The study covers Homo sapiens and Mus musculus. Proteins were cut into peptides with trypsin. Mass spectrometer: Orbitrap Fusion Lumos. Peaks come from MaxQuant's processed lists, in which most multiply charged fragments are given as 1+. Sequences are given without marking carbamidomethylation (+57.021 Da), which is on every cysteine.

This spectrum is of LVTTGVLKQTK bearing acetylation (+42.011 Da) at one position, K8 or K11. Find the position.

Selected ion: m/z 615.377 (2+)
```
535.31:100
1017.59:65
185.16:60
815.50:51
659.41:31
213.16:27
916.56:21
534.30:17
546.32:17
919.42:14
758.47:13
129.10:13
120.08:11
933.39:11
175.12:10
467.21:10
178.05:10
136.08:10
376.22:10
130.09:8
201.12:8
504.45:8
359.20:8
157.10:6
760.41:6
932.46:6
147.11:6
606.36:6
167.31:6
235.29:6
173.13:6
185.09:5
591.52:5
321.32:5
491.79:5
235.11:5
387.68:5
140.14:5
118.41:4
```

The site that agrees with y1+ at 147.11 and y3+ at 376.22 is K8 and not K11. The site turns out to be K8: LVTTGVLK(ac)QTK.

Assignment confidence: 0.90
Marked peaks:
129.10: y1-H2O+
130.09: y1-NH3+
147.11: y1+
157.10: int. GV
173.13: int. VT-CO
185.16: a2+
201.12: int. VT
213.16: b2+
359.20: y3-NH3+
376.22: y3+
546.32: y4+
659.41: y5+
758.47: y6+
815.50: y7+
916.56: y8+
1017.59: y9+